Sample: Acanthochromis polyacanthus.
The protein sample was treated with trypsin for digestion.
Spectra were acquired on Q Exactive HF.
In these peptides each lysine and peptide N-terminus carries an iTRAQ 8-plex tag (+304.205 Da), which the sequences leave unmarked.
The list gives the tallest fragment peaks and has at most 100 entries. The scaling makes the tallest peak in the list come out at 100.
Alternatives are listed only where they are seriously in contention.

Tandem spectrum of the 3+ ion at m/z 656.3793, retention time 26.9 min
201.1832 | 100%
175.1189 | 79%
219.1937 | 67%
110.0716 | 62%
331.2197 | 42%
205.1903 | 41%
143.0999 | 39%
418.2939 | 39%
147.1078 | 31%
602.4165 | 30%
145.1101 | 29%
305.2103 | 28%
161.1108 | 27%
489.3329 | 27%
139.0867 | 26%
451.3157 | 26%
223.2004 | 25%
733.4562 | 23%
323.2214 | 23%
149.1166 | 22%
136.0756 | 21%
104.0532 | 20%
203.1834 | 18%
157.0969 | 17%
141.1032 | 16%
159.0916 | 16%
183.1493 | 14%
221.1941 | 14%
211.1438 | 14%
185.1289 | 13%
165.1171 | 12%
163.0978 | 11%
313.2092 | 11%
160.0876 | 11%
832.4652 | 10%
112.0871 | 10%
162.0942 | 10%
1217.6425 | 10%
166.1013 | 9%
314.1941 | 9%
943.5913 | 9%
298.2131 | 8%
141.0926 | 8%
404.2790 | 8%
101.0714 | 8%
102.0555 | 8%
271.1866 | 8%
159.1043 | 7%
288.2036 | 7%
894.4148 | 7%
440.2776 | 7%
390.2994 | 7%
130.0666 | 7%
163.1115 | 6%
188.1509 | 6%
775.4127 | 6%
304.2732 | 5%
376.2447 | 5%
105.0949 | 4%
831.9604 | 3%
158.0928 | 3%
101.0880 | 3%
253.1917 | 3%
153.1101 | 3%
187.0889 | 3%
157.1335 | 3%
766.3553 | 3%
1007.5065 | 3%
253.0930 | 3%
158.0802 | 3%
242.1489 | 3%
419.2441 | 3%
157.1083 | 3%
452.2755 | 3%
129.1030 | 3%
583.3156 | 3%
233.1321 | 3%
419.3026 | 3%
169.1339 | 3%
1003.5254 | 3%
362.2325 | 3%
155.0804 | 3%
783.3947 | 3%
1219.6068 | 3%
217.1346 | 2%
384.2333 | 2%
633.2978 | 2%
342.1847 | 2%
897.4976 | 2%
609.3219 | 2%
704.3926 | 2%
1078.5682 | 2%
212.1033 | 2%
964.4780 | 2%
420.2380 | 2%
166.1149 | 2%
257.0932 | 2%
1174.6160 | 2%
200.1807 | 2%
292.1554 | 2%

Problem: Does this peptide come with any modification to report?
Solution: No reportable modification.

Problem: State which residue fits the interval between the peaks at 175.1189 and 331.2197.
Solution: The step is 156.1008; arginine (R) has residue mass 156.1011 and matches it.

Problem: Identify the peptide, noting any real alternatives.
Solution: IALMPLLQAEHDRR
Chance of being right: 99%

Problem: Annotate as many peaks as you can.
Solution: 175.12 [y1], 110.07 [immonium H], 331.22 [y2], 418.29 [b1], 602.42 [b3], 305.21 [intact tag], 489.33 [b2], 733.46 [b4], 104.05 [immonium M], 313.21 [y2-H2O], 112.09 [immonium R-NH3], 1217.64 [y10-NH3], 314.19 [y2-NH3], 943.59 [b6], 101.07 [immonium Q], 102.06 [immonium E], 894.41 [y7-NH3], 390.30 [a1], 775.41 [y13++], 158.09 [y1-NH3], 766.36 [y6-NH3], 1007.51 [y8-NH3], 157.11 [y1-H2O], 783.39 [y6], 342.18 [int LMP], 609.32 [y10-NH3++], 166.11 [y2++], 292.16 [y4++]